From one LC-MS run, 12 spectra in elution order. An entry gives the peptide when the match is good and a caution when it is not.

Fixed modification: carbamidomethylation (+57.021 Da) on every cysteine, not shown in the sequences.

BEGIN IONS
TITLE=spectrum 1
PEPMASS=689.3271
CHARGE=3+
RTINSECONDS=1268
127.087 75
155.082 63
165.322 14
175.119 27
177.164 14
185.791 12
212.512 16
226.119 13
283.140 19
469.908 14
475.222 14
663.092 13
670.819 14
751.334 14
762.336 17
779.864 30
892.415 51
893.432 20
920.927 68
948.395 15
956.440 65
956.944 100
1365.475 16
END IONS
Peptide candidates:
1. GPAGPQGPRGDKGETGEQGDR | 0.90
Cleavages seen: 8 of 20 | Protein: Collagen alpha-1(I) chain (COL1A1, P02452) | Residues: 1085-1105 | Taxon: Homo sapiens | Measured neutral mass: 2064.959 Da
Peak identities: 127.087 (a(2)); 155.082 (b(2)); 175.119 (y(1)); 226.119 (b(3)); 283.140 (b(4)); 475.222 (y(4)); 762.336 (y(7)); 779.864 (y(15)^2); 892.415 (y(17)^2); 920.927 (y(18)^2); 948.395 (y(9)); 956.440 (y(19)^2); 956.944 (y(19)^2 M+1)

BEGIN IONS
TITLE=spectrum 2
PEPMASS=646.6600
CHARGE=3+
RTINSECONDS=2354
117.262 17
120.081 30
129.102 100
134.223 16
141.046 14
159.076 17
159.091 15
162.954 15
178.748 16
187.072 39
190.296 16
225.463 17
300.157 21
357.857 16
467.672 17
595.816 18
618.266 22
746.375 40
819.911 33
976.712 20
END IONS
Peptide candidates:
1. GELFWDDGQTKDTVAKK | 0.90
Cleavages seen: 4 of 16 | Protein: Maltase-glucoamylase (MGAM, O43451) | Residues: 1748-1764 | Taxon: Homo sapiens | Measured neutral mass: 1936.958 Da
Peak identities: 120.081 (immonium F); 129.102 (y(1)-H2O); 159.076 (a(2)); 159.091 (immonium W); 187.072 (b(2)); 300.157 (b(3)); 595.816 (y(11)^2); 746.375 (y(13)^2); 819.911 (y(14)^2)

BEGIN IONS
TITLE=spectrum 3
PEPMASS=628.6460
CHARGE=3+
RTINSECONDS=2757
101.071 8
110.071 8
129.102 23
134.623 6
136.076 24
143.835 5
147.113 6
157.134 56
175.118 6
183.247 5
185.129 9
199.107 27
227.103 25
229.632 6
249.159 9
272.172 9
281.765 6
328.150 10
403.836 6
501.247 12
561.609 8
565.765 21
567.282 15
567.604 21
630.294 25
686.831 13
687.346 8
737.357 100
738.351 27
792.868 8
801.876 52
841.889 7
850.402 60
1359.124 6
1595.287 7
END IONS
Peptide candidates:
1. ALPETIEEAENMQRPR | 0.99
Cleavages seen: 9 of 15 | Protein: Solute carrier family 22 member 2 (SLC22A2, O15244) | Residues: 521-536 | Taxon: Homo sapiens | Measured neutral mass: 1882.916 Da
Peak identities: 101.071 (immonium Q); 157.134 (a(2)); 175.118 (y(1)); 185.129 (b(2)); 199.107 (internal PE-CO); 227.103 (internal PE); 272.172 (y(2)); 328.150 (internal PET); 501.247 (y(8)^2); 565.765 (y(9)^2); 630.294 (y(10)^2); 686.831 (y(11)^2); 737.357 (y(12)^2); 792.868 (y(13)-H2O^2); 801.876 (y(13)^2); 841.889 (y(14)-NH3^2); 850.402 (y(14)^2)

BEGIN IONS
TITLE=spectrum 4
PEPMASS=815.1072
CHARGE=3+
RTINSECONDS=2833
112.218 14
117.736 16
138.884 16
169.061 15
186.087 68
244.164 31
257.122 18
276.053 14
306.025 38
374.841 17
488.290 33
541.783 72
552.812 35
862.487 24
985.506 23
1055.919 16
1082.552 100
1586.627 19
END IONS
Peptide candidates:
1. GQAGGKLHIIEVGTPPTGNQPFPK | 0.90
Cleavages seen: 8 of 23 | Protein: Clathrin heavy chain 1 (CLTC, Q00610) | Residues: 222-245 | Taxon: Homo sapiens | Measured neutral mass: 2442.300 Da
Peak identities: 169.061 (b(2)-NH3); 186.087 (b(2)); 244.164 (y(2)); 257.122 (b(3)); 488.290 (y(4)); 541.783 (y(10)^2); 552.812 (b(11)^2); 862.487 (b(9)); 985.506 (y(9)); 1082.552 (y(10))

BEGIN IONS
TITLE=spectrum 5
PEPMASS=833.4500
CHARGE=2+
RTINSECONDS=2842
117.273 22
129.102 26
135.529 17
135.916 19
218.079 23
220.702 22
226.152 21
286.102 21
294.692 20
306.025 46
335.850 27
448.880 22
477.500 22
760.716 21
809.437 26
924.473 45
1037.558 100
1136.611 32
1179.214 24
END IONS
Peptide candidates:
1. EFGPVVIDYGKVQSK | 0.90
Cleavages seen: 4 of 14 | Protein: Cytoplasmic dynein 1 heavy chain 1 (DYNC1H1, Q14204) | Residues: 1101-1115 | Taxon: Homo sapiens | Measured neutral mass: 1664.885 Da
Peak identities: 129.102 (y(1)-H2O); 809.437 (y(7)); 924.473 (y(8)); 1037.558 (y(9)); 1136.611 (y(10))

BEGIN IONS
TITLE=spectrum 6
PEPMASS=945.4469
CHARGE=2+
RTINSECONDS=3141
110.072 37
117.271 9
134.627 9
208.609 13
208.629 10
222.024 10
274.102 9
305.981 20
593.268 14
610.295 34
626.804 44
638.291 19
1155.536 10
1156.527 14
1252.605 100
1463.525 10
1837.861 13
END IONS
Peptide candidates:
1. DASLNHPPYMPYLESR | 0.60
Measured neutral mass: 1888.879 Da
Peak identities: 110.072 (immonium H); 274.102 (b(3)); 610.295 (a(6)); 626.804 (y(10)^2); 638.291 (b(6)); 1155.536 (y(9)); 1252.605 (y(10))

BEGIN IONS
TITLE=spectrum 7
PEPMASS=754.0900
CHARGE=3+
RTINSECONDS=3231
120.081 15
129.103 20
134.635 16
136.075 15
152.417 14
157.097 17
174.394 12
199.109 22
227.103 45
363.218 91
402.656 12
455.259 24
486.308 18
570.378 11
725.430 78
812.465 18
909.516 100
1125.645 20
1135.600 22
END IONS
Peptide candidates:
1. LSAEAEKVLALPEPSPAAPTLR | 0.60
Measured neutral mass: 2259.248 Da
Peak identities: 199.109 (internal PT); 227.103 (internal PE); 363.218 (y(7)^2); 455.259 (y(9)^2); 486.308 (y(4)); 725.430 (y(7)); 812.465 (y(8)); 909.516 (y(9)); 1125.645 (b(11)); 1135.600 (y(11))

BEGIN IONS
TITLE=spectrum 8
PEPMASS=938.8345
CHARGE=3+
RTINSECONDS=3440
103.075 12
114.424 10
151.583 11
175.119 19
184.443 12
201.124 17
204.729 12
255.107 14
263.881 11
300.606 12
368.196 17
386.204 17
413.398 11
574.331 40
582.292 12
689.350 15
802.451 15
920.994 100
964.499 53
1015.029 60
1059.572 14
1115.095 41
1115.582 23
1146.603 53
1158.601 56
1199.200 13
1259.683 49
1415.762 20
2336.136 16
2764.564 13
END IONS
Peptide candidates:
1. IGQSLSSLTSPAEQGVLSEKIDSLQAR | 0.99
Cleavages seen: 14 of 26 | Measured neutral mass: 2813.482 Da
Peak identities: 175.119 (y(1)); 201.124 (internal SL); 368.196 (b(4)-H2O); 386.204 (b(4)); 574.331 (y(5)); 689.350 (y(6)); 802.451 (y(7)); 920.994 (y(17)^2); 964.499 (y(18)^2); 1015.029 (y(19)^2); 1059.572 (y(9)); 1115.095 (y(21)^2); 1146.603 (y(10)); 1158.601 (y(22)^2); 1259.683 (y(11)); 1415.762 (y(13))

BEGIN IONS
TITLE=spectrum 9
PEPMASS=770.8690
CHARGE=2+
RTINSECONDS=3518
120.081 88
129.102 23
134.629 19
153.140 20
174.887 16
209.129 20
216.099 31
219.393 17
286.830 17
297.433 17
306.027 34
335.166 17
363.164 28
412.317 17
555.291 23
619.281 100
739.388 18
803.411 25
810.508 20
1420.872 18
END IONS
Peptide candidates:
1. NTFMMIALPNM[+15.9949]NK | 0.90
Cleavages seen: 4 of 12 | Protein: Kynurenine 3-monooxygenase (KMO, O15229) | Residues: 219-231 | Taxon: Homo sapiens | Measured neutral mass: 1539.723 Da
Peak identities: 120.081 (immonium F); 129.102 (y(1)-H2O); 216.099 (b(2)); 335.166 (a(3)); 363.164 (b(3)); 555.291 (y(5)-CH4SO); 619.281 (y(5)); 803.411 (y(7))

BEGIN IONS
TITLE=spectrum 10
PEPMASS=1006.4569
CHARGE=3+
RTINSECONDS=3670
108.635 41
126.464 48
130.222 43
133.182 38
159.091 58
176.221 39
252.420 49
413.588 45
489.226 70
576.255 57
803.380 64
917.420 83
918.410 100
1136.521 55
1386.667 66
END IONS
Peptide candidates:
1. SLKFDGM[+15.9949]WIDMNEPSSFVNGAVSPGCR | 0.30
2. SLKFDGMWIDM[+15.9949]NEPSSFVNGAVSPGCR | 0.30
Measured neutral mass: 3016.349 Da
Peak identities, taking the likeliest candidate: 159.091 (immonium W); 489.226 (y(4)); 576.255 (y(5)); 803.380 (y(8)); 917.420 (y(9)); 1136.521 (b(20)^2)

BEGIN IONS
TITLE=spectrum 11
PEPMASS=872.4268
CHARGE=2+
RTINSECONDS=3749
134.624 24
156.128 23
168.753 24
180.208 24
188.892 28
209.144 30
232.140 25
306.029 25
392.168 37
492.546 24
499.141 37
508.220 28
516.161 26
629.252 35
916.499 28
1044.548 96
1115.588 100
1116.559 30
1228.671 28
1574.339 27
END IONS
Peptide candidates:
1. DGDNNLAQQLAVLCGR | 0.90
Cleavages seen: 6 of 15 | Protein: Cubilin (CUBN, O60494) | Residues: 2041-2056 | Taxon: Homo sapiens | Measured neutral mass: 1742.839 Da
Peak identities: 232.140 (y(2)); 392.168 (y(3)); 499.141 (b(5)-NH3); 516.161 (b(5)); 629.252 (b(6)); 916.499 (y(8)); 1044.548 (y(9)); 1115.588 (y(10)); 1228.671 (y(11))

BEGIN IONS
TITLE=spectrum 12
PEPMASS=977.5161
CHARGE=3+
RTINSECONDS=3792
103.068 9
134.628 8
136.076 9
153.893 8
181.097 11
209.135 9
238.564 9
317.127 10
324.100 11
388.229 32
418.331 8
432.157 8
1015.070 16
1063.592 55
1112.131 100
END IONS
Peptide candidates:
1. YCGVDLPPPGSTTSSKLQVLLLTDGVGR | 0.60
Measured neutral mass: 2929.526 Da
Peak identities: 136.076 (immonium Y); 317.127 (internal CGV); 324.100 (b(2)); 388.229 (y(4)); 432.157 (internal CGVD); 1015.070 (y(20)^2); 1063.592 (y(21)^2)

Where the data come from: The specimen is from Homo sapiens. Sample conditions: run type: fraction series; material: kidney cortex biopsy, pooled; fraction: gel slice 03. Proteins were proteolysed with trypsin. Instrument for these spectra: Q Exactive HF.